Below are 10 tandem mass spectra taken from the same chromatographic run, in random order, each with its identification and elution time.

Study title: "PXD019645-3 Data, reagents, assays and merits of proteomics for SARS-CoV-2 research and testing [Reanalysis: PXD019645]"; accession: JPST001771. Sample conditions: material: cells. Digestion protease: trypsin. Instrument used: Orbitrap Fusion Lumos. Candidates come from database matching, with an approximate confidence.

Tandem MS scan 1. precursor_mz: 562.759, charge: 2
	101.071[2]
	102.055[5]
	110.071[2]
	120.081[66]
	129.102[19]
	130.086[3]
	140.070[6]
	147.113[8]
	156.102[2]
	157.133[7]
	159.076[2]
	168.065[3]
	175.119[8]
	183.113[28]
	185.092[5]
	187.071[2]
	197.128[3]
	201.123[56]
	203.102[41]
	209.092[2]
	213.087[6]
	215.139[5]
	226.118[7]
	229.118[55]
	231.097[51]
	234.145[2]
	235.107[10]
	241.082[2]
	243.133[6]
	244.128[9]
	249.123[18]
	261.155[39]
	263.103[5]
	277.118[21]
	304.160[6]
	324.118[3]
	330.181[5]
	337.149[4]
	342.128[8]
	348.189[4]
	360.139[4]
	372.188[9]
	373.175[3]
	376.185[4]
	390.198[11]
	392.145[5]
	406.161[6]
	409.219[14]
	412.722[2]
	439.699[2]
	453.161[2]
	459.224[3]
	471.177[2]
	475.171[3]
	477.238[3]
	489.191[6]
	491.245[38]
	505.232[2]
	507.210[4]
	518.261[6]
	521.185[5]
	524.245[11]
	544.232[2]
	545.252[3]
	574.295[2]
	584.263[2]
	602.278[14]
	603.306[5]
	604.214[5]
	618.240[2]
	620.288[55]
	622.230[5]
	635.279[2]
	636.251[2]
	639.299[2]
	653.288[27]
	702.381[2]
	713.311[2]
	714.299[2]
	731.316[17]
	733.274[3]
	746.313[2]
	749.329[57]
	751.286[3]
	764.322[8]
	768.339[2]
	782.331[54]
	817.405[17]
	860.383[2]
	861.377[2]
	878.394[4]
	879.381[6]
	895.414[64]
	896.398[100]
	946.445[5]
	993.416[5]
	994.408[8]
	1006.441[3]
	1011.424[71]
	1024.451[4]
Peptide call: LDFEETENK 99%
Marked peaks:
| m/z | ion |
|---|---|
| 147.113 | y1 |
| 261.155 | y2 |
| 390.198 | y3 |
| 491.245 | y4 |
| 620.288 | y5 |
| 749.329 | y6 |
| 896.398 | y7 |
| 1011.424 | y8 |
| 229.118 | b2 |
| 376.185 | b3 |
| 505.232 | b4 |
| 129.102 | y1-H2O |
| 130.086 | y1-NH3 |
| 244.128 | y2-NH3 |
| 372.188 | y3-H2O |
| 373.175 | y3-NH3 |
| 602.278 | y5-H2O |
| 731.316 | y6-H2O |
| 878.394 | y7-H2O |
| 439.699 | y7-H2O++ |
| 993.416 | y8-H2O |
| 201.123 | a2 |
| 348.189 | a3 |
| 235.107 | internal DF-CO |
| 249.123 | internal FE-CO |
| 263.103 | internal DF |
| 277.118 | internal FE |
| 342.128 | internal EET-H2O |
| 360.139 | internal EET |
| 392.145 | internal DFE |
| 406.161 | internal FEE |
| 507.210 | internal FEET |
| 521.185 | internal DFEE |
| 102.055 | imm(E) |
| 120.081 | imm(F) |
Probable second peptide in the scan: TEIEEDSFR/2 at m/z 563.26, with y1 175.119, b2 231.097, y3 409.219, y4 524.245, y5 653.288, y6 782.331, y7 895.414, y8 1024.451
Retention time: 6.8 min

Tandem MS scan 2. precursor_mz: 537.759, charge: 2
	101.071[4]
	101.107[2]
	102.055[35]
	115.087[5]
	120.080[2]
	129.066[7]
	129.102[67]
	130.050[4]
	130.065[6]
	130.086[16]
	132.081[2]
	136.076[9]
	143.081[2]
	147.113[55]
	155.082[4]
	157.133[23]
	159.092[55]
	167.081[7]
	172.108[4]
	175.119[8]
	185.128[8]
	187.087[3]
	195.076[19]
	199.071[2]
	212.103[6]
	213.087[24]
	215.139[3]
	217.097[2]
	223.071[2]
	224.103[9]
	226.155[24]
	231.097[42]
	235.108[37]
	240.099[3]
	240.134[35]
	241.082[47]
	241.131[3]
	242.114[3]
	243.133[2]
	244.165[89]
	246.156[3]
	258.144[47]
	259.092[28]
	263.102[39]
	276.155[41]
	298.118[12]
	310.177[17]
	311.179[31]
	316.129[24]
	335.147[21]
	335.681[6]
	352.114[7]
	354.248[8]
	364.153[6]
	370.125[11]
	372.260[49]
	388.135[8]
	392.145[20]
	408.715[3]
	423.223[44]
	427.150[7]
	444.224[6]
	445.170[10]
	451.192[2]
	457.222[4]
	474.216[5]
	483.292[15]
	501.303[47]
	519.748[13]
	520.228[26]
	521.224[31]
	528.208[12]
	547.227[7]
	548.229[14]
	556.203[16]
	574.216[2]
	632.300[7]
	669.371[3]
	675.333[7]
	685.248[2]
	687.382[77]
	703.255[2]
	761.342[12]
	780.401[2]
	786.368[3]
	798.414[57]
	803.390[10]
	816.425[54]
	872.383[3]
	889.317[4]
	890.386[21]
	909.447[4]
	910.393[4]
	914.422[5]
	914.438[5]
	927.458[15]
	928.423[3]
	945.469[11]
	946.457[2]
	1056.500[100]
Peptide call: EEEWEKPK 99%
Marked peaks:
| m/z | ion |
|---|---|
| 147.113 | y1 |
| 244.165 | y2 |
| 372.260 | y3 |
| 501.303 | y4 |
| 687.382 | y5 |
| 816.425 | y6 |
| 408.715 | y6++ |
| 945.469 | y7 |
| 259.092 | b2 |
| 388.135 | b3 |
| 574.216 | b4 |
| 703.255 | b5 |
| 129.102 | y1-H2O |
| 130.086 | y1-NH3 |
| 226.155 | y2-H2O |
| 354.248 | y3-H2O |
| 483.292 | y4-H2O |
| 669.371 | y5-H2O |
| 335.681 | y5-NH3++ |
| 798.414 | y6-H2O |
| 927.458 | y7-H2O |
| 241.082 | b2-H2O |
| 370.125 | b3-H2O |
| 556.203 | b4-H2O |
| 685.248 | b5-H2O |
| 910.393 | b7-H2O |
| 102.055 | a1 |
| 231.097 | a2 |
| 240.134 | internal EK-H2O |
| 258.144 | internal EK |
| 298.118 | internal EW-H2O |
| 316.129 | internal EW |
| 444.224 | internal WEK |
| 445.170 | internal EEW |
| 101.107 | imm(K) |
| 159.092 | imm(W) |
Retention time: 3.7 min

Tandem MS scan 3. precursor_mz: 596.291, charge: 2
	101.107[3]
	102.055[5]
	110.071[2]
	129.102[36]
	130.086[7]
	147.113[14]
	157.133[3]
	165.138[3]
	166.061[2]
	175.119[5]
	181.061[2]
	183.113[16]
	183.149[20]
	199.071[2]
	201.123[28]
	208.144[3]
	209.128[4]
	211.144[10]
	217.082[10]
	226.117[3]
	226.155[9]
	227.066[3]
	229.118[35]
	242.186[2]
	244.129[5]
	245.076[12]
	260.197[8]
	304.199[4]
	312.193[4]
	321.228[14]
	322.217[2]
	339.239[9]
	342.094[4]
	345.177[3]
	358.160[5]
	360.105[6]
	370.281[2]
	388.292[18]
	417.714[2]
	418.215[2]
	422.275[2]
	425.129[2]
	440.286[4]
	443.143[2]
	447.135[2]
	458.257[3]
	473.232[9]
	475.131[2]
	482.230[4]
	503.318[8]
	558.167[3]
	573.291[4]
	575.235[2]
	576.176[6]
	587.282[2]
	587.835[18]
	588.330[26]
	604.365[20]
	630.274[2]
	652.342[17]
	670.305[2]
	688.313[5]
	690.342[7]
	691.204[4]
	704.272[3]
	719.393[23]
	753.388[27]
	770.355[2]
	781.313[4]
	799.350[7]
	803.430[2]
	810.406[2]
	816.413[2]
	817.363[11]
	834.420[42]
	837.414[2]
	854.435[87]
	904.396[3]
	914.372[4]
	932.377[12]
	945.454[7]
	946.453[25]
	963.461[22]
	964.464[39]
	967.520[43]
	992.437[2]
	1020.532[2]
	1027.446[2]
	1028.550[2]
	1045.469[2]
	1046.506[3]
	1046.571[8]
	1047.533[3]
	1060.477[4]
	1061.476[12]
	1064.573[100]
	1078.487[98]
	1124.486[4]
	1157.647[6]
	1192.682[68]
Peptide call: LDEDDTDKLK 99%
Marked peaks:
| m/z | ion |
|---|---|
| 147.113 | y1 |
| 260.197 | y2 |
| 388.292 | y3 |
| 503.318 | y4 |
| 604.365 | y5 |
| 719.393 | y6 |
| 834.420 | y7 |
| 417.714 | y7++ |
| 963.461 | y8 |
| 482.230 | y8++ |
| 1078.487 | y9 |
| 229.118 | b2 |
| 358.160 | b3 |
| 932.377 | b8 |
| 1045.469 | b9 |
| 129.102 | y1-H2O |
| 130.086 | y1-NH3 |
| 242.186 | y2-H2O |
| 370.281 | y3-H2O |
| 816.413 | y7-H2O |
| 945.454 | y8-H2O |
| 473.232 | y8-H2O++ |
| 1060.477 | y9-H2O |
| 914.372 | b8-H2O |
| 201.123 | a2 |
| 587.282 | precursor-H2O++ |
| 342.094 | internal DED-H2O |
| 345.177 | internal TDK |
| 360.105 | internal DED |
| 447.135 | internal DDTD |
| 458.257 | internal TDKL |
| 475.131 | internal DEDD |
| 101.107 | imm(K) |
| 102.055 | imm(E) |
Retention time: 4.7 min

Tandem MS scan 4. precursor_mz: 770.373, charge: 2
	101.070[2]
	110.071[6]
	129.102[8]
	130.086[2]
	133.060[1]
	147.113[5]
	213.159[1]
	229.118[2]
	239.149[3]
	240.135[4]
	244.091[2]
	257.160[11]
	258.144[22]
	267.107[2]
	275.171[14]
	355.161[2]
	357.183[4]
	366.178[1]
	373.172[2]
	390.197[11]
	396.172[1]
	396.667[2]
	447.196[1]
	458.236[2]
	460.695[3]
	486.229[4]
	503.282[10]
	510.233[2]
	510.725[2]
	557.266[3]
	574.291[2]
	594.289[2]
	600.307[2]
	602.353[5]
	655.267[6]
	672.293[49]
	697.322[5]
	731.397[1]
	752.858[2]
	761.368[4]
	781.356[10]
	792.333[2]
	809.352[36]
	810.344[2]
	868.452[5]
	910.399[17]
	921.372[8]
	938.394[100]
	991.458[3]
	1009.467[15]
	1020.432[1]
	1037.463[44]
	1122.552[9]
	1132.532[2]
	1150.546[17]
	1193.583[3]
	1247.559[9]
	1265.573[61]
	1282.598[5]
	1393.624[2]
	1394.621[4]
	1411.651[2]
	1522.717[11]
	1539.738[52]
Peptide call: RAEEADHEVLDQK 99%
Marked peaks:
| m/z | ion |
|---|---|
| 147.113 | y1 |
| 275.171 | y2 |
| 390.197 | y3 |
| 503.282 | y4 |
| 602.353 | y5 |
| 731.397 | y6 |
| 868.452 | y7 |
| 357.183 | b3 |
| 486.229 | b4 |
| 557.266 | b5 |
| 672.293 | b6 |
| 809.352 | b7 |
| 938.394 | b8 |
| 1037.463 | b9 |
| 1150.546 | b10 |
| 1265.573 | b11 |
| 1393.624 | b12 |
| 697.322 | b12++ |
| 129.102 | y1-H2O |
| 130.086 | y1-NH3 |
| 257.160 | y2-H2O |
| 258.144 | y2-NH3 |
| 373.172 | y3-NH3 |
| 655.267 | b6-NH3 |
| 792.333 | b7-NH3 |
| 396.172 | b7-H2O++ |
| 396.667 | b7-NH3++ |
| 921.372 | b8-NH3 |
| 460.695 | b8-H2O++ |
| 1020.432 | b9-NH3 |
| 510.233 | b9-H2O++ |
| 510.725 | b9-NH3++ |
| 1132.532 | b10-H2O |
| 1247.559 | b11-H2O |
| 458.236 | a4 |
| 781.356 | a7 |
| 910.399 | a8 |
| 1009.467 | a9 |
| 1122.552 | a10 |
| 761.368 | precursor-H2O++ |
| 1539.738 | precursor |
| 213.159 | internal VL |
| 229.118 | internal EV |
| 244.091 | internal DQ |
| 267.107 | internal HE |
| 366.178 | internal HEV |
| 101.070 | imm(Q) |
| 110.071 | imm(H) |
Retention time: 3.4 min

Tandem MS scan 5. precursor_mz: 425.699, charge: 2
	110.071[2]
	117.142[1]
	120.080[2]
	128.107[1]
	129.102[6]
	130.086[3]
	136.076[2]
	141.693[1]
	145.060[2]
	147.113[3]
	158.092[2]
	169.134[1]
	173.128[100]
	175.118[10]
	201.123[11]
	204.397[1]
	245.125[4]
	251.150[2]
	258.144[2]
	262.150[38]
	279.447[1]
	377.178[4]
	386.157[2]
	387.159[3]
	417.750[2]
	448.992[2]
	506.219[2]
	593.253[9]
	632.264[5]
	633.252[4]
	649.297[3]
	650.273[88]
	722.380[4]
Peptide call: SLGSEDSR 99%
Marked peaks:
| m/z | ion |
|---|---|
| 175.118 | y1 |
| 262.150 | y2 |
| 377.178 | y3 |
| 506.219 | y4 |
| 593.253 | y5 |
| 650.273 | y6 |
| 201.123 | b2 |
| 258.144 | b3 |
| 158.092 | y1-NH3 |
| 245.125 | y2-NH3 |
| 632.264 | y6-H2O |
| 633.252 | y6-NH3 |
| 173.128 | a2 |
| 145.060 | internal GS |
Retention time: 3.1 min

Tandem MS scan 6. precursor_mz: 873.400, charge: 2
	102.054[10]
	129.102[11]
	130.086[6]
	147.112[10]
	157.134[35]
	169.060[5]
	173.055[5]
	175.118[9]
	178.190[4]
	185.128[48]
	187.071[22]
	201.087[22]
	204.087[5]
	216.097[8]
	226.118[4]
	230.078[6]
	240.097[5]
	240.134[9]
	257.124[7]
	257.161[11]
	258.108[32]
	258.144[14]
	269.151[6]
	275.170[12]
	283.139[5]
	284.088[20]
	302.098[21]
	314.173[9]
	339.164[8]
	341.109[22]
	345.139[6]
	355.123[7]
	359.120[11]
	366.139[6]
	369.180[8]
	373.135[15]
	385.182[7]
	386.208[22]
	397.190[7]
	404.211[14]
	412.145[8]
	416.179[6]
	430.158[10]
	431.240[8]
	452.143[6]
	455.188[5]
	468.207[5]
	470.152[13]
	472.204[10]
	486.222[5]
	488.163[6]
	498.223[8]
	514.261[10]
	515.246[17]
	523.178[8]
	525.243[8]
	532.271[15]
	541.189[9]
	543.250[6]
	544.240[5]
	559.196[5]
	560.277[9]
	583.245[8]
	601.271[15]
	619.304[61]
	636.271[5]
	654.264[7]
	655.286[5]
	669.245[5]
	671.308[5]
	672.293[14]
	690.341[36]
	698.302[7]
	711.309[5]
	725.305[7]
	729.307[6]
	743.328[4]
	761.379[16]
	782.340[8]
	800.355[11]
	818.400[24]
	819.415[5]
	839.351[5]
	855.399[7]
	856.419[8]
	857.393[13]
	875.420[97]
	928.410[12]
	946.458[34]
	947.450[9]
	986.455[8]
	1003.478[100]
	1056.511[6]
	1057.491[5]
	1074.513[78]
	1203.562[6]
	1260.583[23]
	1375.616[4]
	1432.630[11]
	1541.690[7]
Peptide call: LAEGDGEAGAGGAASQEQK 99%
Marked peaks:
| m/z | ion |
|---|---|
| 147.112 | y1 |
| 275.170 | y2 |
| 404.211 | y3 |
| 532.271 | y4 |
| 619.304 | y5 |
| 690.341 | y6 |
| 761.379 | y7 |
| 818.400 | y8 |
| 875.420 | y9 |
| 946.458 | y10 |
| 1003.478 | y11 |
| 1074.513 | y12 |
| 1203.562 | y13 |
| 1260.583 | y14 |
| 1375.616 | y15 |
| 1432.630 | y16 |
| 185.128 | b2 |
| 314.173 | b3 |
| 486.222 | b5 |
| 543.250 | b6 |
| 672.293 | b7 |
| 743.328 | b8 |
| 800.355 | b9 |
| 928.410 | b11 |
| 129.102 | y1-H2O |
| 130.086 | y1-NH3 |
| 257.161 | y2-H2O |
| 258.144 | y2-NH3 |
| 386.208 | y3-H2O |
| 514.261 | y4-H2O |
| 515.246 | y4-NH3 |
| 986.455 | y11-NH3 |
| 1056.511 | y12-H2O |
| 1057.491 | y12-NH3 |
| 468.207 | b5-H2O |
| 654.264 | b7-H2O |
| 725.305 | b8-H2O |
| 782.340 | b9-H2O |
| 157.134 | a2 |
| 169.060 | internal EG-H2O |
| 173.055 | internal GD |
| 187.071 | internal EG |
| 201.087 | internal AE |
| 216.097 | internal SQ |
| 230.078 | internal GDG |
| 240.097 | internal QE-H2O |
| 257.124 | internal AGAG |
| 258.108 | internal QE |
| 284.088 | internal EGD-H2O |
| 302.098 | internal EGD |
| 345.139 | internal SQE |
| 359.120 | internal EGDG |
| 373.135 | internal AEGD |
| 416.179 | internal ASQE |
| 102.054 | imm(E) |
Retention time: 4.2 min

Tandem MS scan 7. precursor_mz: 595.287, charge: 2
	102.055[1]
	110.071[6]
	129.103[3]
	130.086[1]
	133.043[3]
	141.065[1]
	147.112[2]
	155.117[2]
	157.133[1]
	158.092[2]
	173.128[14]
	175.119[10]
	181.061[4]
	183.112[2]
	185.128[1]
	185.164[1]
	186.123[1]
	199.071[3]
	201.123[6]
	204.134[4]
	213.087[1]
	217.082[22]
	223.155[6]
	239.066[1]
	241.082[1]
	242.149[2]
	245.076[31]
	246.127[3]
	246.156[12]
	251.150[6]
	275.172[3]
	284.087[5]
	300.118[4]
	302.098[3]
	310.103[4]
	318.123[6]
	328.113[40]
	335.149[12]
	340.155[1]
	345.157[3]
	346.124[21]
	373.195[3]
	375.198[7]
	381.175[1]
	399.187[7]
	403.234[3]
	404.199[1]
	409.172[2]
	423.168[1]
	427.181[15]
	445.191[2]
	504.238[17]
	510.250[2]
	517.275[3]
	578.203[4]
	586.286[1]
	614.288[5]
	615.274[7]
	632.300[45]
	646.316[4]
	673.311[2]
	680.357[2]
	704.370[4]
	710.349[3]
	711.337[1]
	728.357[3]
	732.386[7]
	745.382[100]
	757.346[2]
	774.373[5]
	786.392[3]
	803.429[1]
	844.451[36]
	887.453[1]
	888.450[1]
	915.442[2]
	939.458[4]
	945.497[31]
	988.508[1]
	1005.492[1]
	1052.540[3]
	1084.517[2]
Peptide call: DETVLQEEAR 99%
Marked peaks:
| m/z | ion |
|---|---|
| 175.119 | y1 |
| 246.156 | y2 |
| 375.198 | y3 |
| 504.238 | y4 |
| 632.300 | y5 |
| 745.382 | y6 |
| 373.195 | y6++ |
| 844.451 | y7 |
| 945.497 | y8 |
| 245.076 | b2 |
| 346.124 | b3 |
| 445.191 | b4 |
| 158.092 | y1-NH3 |
| 614.288 | y5-H2O |
| 615.274 | y5-NH3 |
| 728.357 | y6-NH3 |
| 328.113 | b3-H2O |
| 427.181 | b4-H2O |
| 217.082 | a2 |
| 586.286 | precursor-H2O++ |
| 173.128 | internal TV-CO |
| 183.112 | internal TV-H2O |
| 201.123 | internal TV |
| 242.149 | internal LQ |
| 102.055 | imm(E) |
Retention time: 7.1 min

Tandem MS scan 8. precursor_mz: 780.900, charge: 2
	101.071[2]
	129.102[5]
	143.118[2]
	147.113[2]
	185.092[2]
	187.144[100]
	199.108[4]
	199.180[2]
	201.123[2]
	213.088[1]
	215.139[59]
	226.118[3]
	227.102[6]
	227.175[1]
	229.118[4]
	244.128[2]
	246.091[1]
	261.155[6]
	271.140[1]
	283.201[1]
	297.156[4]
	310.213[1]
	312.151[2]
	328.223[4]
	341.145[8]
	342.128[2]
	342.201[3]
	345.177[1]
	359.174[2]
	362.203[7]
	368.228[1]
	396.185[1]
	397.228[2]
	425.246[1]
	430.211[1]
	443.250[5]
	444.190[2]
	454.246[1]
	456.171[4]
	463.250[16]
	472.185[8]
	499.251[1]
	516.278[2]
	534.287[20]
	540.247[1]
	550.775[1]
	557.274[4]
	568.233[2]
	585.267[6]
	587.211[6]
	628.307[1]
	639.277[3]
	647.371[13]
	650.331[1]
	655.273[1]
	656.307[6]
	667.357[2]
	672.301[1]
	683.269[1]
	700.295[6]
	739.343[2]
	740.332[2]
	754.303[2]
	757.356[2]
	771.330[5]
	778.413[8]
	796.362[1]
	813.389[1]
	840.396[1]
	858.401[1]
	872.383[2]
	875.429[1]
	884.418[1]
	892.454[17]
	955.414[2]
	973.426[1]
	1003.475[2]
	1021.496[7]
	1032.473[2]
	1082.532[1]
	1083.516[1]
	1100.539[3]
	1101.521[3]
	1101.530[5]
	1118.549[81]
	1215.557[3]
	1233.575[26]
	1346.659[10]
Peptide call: TLIDPENMLATTNK 99%
Marked peaks:
| m/z | ion |
|---|---|
| 147.113 | y1 |
| 261.155 | y2 |
| 362.203 | y3 |
| 463.250 | y4 |
| 534.287 | y5 |
| 647.371 | y6 |
| 778.413 | y7 |
| 892.454 | y8 |
| 1021.496 | y9 |
| 1118.549 | y10 |
| 1233.575 | y11 |
| 1346.659 | y12 |
| 215.139 | b2 |
| 328.223 | b3 |
| 443.250 | b4 |
| 129.102 | y1-H2O |
| 244.128 | y2-NH3 |
| 345.177 | y3-NH3 |
| 516.278 | y5-H2O |
| 875.429 | y8-NH3 |
| 1100.539 | y10-H2O |
| 1101.521 | y10-NH3 |
| 550.775 | y10-H2O++ |
| 1215.557 | y11-H2O |
| 310.213 | b3-H2O |
| 187.144 | a2 |
| 185.092 | internal DP-CO |
| 199.108 | internal PE-CO |
| 199.180 | internal LI-CO |
| 201.123 | internal ID-CO |
| 213.088 | internal DP |
| 227.102 | internal PE |
| 227.175 | internal LI |
| 229.118 | internal ID |
| 246.091 | internal NM |
| 341.145 | internal PEN |
| 342.128 | internal DPE |
| 342.201 | internal LID |
| 359.174 | internal NML |
| 430.211 | internal NMLA |
| 456.171 | internal DPEN |
| 472.185 | internal PENM |
| 585.267 | internal PENML |
| 656.307 | internal PENMLA |
Retention time: 12.6 min

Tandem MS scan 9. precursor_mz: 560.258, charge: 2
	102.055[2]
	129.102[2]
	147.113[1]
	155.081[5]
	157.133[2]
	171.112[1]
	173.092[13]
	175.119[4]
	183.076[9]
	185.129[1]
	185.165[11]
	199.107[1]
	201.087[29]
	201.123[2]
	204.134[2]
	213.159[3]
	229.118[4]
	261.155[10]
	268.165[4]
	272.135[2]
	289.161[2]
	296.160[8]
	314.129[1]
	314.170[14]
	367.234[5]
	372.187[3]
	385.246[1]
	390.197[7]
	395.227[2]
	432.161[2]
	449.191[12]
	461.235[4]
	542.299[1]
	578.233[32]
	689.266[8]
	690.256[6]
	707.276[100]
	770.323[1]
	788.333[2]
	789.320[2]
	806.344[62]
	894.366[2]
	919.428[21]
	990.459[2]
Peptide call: EALVEEC[Carbamidomethyl]NR 99%
Marked peaks:
| m/z | ion |
|---|---|
| 175.119 | y1 |
| 289.161 | y2 |
| 449.191 | y3 |
| 578.233 | y4 |
| 707.276 | y5 |
| 806.344 | y6 |
| 919.428 | y7 |
| 990.459 | y8 |
| 201.087 | b2 |
| 314.170 | b3 |
| 272.135 | y2-NH3 |
| 432.161 | y3-NH3 |
| 689.266 | y5-H2O |
| 690.256 | y5-NH3 |
| 788.333 | y6-H2O |
| 789.320 | y6-NH3 |
| 183.076 | b2-H2O |
| 296.160 | b3-H2O |
| 395.227 | b4-H2O |
| 102.055 | a1 |
| 173.092 | a2 |
| 157.133 | internal AL-CO |
| 185.129 | internal AL |
| 185.165 | internal LV-CO |
| 201.123 | internal VE-CO |
| 213.159 | internal LV |
| 229.118 | internal VE |
Retention time: 5.1 min

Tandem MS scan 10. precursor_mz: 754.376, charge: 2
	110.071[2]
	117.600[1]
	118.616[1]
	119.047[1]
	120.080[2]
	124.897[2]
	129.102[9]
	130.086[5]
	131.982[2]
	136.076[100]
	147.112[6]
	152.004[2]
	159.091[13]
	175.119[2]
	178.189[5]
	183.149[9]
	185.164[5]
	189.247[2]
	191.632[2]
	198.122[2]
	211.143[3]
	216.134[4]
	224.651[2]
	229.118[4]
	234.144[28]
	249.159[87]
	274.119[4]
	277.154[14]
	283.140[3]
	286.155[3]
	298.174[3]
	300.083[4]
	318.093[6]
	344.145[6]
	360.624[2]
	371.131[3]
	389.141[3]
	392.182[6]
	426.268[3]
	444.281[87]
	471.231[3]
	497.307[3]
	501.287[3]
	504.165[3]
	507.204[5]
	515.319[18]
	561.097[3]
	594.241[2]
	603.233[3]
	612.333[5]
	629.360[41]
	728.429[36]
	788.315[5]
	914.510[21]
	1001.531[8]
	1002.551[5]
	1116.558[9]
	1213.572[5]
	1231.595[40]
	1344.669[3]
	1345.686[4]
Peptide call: YLDDSWVNAPISK 99%
Marked peaks:
| m/z | ion |
|---|---|
| 147.112 | y1 |
| 234.144 | y2 |
| 444.281 | y4 |
| 515.319 | y5 |
| 629.360 | y6 |
| 728.429 | y7 |
| 914.510 | y8 |
| 1001.531 | y9 |
| 1116.558 | y10 |
| 1231.595 | y11 |
| 1344.669 | y12 |
| 277.154 | b2 |
| 392.182 | b3 |
| 507.204 | b4 |
| 594.241 | b5 |
| 129.102 | y1-H2O |
| 130.086 | y1-NH3 |
| 216.134 | y2-H2O |
| 426.268 | y4-H2O |
| 497.307 | y5-H2O |
| 612.333 | y6-NH3 |
| 1213.572 | y11-H2O |
| 249.159 | a2 |
| 183.149 | internal PI-CO |
| 211.143 | internal PI |
| 229.118 | internal LD |
| 274.119 | internal SW |
| 283.140 | internal NAP |
| 286.155 | internal WV |
| 298.174 | internal PIS |
| 300.083 | internal DDS-H2O |
| 318.093 | internal DDS |
| 344.145 | internal LDD |
| 471.231 | internal WVNA |
| 136.076 | imm(Y) |
| 159.091 | imm(W) |
Retention time: 11.9 min